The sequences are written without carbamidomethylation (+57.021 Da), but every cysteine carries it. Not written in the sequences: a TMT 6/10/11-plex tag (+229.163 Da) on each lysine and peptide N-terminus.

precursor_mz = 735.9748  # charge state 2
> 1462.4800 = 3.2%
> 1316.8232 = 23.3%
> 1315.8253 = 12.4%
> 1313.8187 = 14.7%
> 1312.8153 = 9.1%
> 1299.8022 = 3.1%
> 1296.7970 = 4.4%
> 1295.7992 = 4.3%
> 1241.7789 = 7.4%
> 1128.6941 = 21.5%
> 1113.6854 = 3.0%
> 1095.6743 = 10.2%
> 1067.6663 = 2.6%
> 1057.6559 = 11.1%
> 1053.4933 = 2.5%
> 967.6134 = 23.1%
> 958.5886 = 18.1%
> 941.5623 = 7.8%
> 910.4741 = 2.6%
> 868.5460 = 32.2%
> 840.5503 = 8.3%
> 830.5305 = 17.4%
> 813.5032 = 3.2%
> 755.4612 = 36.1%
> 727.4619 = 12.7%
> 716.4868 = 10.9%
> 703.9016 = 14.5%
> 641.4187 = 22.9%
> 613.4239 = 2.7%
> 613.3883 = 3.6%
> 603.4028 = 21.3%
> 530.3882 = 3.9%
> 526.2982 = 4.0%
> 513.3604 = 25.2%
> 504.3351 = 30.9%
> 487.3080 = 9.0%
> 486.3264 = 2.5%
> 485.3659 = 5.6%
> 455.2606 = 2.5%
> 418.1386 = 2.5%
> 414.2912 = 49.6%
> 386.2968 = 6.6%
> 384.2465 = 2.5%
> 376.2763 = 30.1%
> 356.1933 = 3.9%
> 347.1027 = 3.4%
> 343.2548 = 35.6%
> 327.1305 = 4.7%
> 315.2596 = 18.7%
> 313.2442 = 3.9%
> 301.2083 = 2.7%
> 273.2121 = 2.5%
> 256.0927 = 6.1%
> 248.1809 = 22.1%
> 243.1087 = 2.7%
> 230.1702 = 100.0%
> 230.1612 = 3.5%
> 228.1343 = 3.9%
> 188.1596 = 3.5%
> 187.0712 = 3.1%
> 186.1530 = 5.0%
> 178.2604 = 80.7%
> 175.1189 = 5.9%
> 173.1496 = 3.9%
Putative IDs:
  LAVQNLVQK, very strong
PTMs: only the fixed ones | Formula: C61[13C]8H121N15[15N]2O17 | Precursor error: +1.0 ppm | Share of listed intensity explained: 68% | Cleavages seen: 8 of 8 | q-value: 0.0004 | Order not shown by the fragments: none
Interpreted peaks: cleaved tag 230.17, b2 414.29, b5 755.46, b1 343.25, b6 868.55, y2 504.34, y1 376.28, b3 513.36, b7 967.61, b4 641.42, y8 1128.69, y3 603.40, a1 315.26, y6 958.59, y5 830.53, parent-17^2 727.46, y7 1057.66, y4 716.49, b8 1095.67, y2-17 487.31, a6 840.55, y6-17 941.56, a2 386.30, a3 485.37, int QNL 356.19, int VQ 228.13, y5-17 813.50, a4 613.42, int QN 243.11, int VQNL 455.26, y2-18 486.33

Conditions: Sampled organism(s): Cricetulus griseus. Sample details: tmt channels: CHO-K1-IgG cells, CHL-YN-IgG cells, lung tissue (triplicates); fraction: 23. Proteins were subjected to digestion with trypsin. Run on Orbitrap Fusion Lumos, fragmented with HCD.